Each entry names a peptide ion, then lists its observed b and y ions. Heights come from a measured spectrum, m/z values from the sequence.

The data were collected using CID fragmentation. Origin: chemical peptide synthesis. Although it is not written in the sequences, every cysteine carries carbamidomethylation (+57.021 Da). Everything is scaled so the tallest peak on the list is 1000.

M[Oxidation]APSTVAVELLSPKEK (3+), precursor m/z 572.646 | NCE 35
1. 219.080 (40) b2
2. 251.155 (1) y4^2
3. 276.155 (1) y2
4. 316.133 (1) b3
5. 351.213 (1) y6^2
6. 403.165 (1) b4
7. 404.250 (1) y3
8. 407.755 (3) y7^2
9. 472.277 (4) y8^2
10. 501.303 (15) y4
11. 521.811 (4) y9^2
12. 557.329 (10) y10^2
13. 588.335 (20) y5
14. 603.281 (1) b6
15. 606.864 (7) y11^2
16. 657.387 (12) y12^2
17. 674.318 (4) b7
18. 701.419 (39) y6
19. 720.892 (2) b14^2
20. 749.430 (1000) y14^2
21. 773.386 (2) b8
22. 784.948 (36) y15^2
23. 785.413 (36) b15^2
24. 814.503 (5) y7
25. 902.429 (4) b9
26. 943.546 (4) y8
27. 1015.513 (3) b10
28. 1042.614 (1) y9
29. 1113.651 (2) y10
30. 1128.597 (1) b11
31. 1212.720 (1) y11
32. 1215.629 (1) b12
33. 1313.767 (1) y12

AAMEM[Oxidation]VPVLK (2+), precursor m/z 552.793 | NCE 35
1. 260.197 (69) y2
2. 274.122 (33) b3
3. 278.197 (3) y5^2
4. 359.265 (159) y3
5. 403.165 (87) b4
6. 416.236 (51) y7^2
7. 456.318 (631) y4
8. 481.756 (1000) y8^2
9. 517.275 (247) y9^2
10. 555.386 (4) y5
11. 649.268 (397) b6
12. 702.422 (250) y6
13. 746.321 (255) b7
14. 831.464 (312) y7
15. 845.390 (166) b8
16. 958.474 (584) b9
17. 962.505 (136) y8

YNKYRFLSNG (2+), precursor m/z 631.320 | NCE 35
1. 190.082 (23) y2
2. 277.114 (101) y3
3. 278.114 (172) b2
4. 390.198 (37) y4
5. 406.208 (77) b3
6. 436.724 (28) b6^2
7. 492.767 (788) y8^2
8. 493.266 (788) b7^2
9. 536.782 (232) b8^2
10. 537.267 (217) y5
11. 549.788 (390) y9^2
12. 569.272 (153) b4
13. 593.804 (543) b9^2
14. 693.368 (263) y6
15. 725.373 (141) b5
16. 856.431 (1000) y7
17. 872.441 (82) b6
18. 984.526 (435) y8
19. 985.525 (696) b7
20. 1072.557 (98) b8
21. 1098.569 (5) y9

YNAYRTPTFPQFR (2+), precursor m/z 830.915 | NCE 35
1. 278.114 (110) b2
2. 322.187 (25) y2
3. 349.151 (128) b3
4. 385.185 (4) b6^2
5. 398.211 (6) y6^2
6. 446.737 (9) y7^2
7. 450.246 (22) y3
8. 484.235 (38) b8^2
9. 497.261 (10) y8^2
10. 512.214 (54) b4
11. 547.299 (380) y4
12. 557.769 (35) b9^2
13. 575.312 (35) y9^2
14. 606.296 (22) b10^2
15. 656.844 (66) y10^2
16. 668.315 (305) b5
17. 670.325 (24) b11^2
18. 692.362 (125) y11^2
19. 694.367 (141) y5
20. 743.859 (26) b12^2
21. 749.383 (51) y12^2
22. 769.363 (177) b6
23. 795.415 (88) y6
24. 866.416 (7) b7
25. 892.468 (1000) y7
26. 967.463 (104) b8
27. 993.515 (654) y8
28. 1114.532 (625) b9
29. 1149.616 (8) y9
30. 1211.584 (16) b10
31. 1312.680 (25) y10
32. 1339.643 (129) b11
33. 1383.717 (2) y11
34. 1486.711 (166) b12
35. 1497.760 (1) y12

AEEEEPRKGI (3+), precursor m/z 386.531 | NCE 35
1. 132.102 (1) y1
2. 189.123 (1) y2
3. 201.087 (123) b2
4. 237.163 (1) y4^2
5. 285.690 (131) y5^2
6. 317.218 (1) y3
7. 330.130 (8) b3
8. 350.211 (26) y6^2
9. 414.732 (62) y7^2
10. 421.188 (1) b7^2
11. 459.172 (6) b4
12. 473.319 (1) y4
13. 479.254 (1000) y8^2
14. 485.235 (1) b8^2
15. 513.746 (2) b9^2
16. 543.775 (120) y9^2
17. 570.372 (12) y5
18. 588.215 (11) b5
19. 699.415 (3) y6
20. 828.457 (1) y7

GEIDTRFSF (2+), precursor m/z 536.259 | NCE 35
1. 166.086 (203) y1
2. 187.071 (218) b2
3. 253.118 (248) y2
4. 278.648 (1) y4^2
5. 300.155 (210) b3
6. 386.685 (3) y6^2
7. 400.187 (234) y3
8. 410.203 (8) b7^2
9. 415.182 (125) b4
10. 443.227 (1000) y7^2
11. 453.719 (411) b8^2
12. 507.748 (30) y8^2
13. 516.230 (117) b5
14. 556.288 (175) y4
15. 657.336 (347) y5
16. 672.331 (360) b6
17. 772.362 (986) y6
18. 819.400 (461) b7
19. 885.446 (530) y7
20. 906.432 (672) b8